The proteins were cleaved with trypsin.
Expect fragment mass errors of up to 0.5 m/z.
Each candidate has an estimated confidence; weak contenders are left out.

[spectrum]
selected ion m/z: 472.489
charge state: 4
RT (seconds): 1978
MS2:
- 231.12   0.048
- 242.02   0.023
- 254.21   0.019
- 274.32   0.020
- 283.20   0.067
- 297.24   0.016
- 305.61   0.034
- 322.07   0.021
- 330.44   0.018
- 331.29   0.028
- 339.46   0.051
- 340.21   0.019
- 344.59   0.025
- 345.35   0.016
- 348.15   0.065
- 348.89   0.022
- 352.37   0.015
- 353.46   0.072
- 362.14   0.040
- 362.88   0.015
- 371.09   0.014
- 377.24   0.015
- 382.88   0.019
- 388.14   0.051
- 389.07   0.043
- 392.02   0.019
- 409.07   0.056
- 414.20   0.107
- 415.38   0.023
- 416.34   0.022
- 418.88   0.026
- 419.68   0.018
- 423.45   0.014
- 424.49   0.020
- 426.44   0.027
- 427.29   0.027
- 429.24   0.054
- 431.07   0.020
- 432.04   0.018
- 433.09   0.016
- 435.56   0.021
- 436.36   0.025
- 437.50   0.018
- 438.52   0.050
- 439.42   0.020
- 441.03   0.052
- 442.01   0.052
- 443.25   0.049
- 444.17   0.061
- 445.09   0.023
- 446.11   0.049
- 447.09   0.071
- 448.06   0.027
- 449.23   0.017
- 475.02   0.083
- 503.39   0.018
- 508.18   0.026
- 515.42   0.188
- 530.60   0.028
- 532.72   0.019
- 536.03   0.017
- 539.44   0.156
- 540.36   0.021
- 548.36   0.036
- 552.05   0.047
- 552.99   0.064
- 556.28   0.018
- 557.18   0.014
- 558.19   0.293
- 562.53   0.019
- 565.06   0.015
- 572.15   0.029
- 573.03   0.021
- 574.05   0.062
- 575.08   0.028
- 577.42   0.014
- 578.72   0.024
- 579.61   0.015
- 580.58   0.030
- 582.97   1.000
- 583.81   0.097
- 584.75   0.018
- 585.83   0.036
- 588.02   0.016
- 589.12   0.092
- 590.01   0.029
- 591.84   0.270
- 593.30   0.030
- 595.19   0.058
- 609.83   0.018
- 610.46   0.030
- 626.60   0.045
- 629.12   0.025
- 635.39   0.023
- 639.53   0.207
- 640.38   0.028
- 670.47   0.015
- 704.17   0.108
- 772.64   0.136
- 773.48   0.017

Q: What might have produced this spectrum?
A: NTKHEISEMNRMIQR (high)

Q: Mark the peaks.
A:
* 475.02 = y(7)++
* 515.42 = y(12)+++
* 539.44 = y(8)++
* 558.19 = y(13)+++
* 582.97 = y(9)++
* 591.84 = y(14)+++
* 639.53 = y(10)++
* 704.17 = y(11)++
* 772.64 = y(12)++

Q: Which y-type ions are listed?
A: y7, y8, y9, y10, y11, y12, y13 and y14.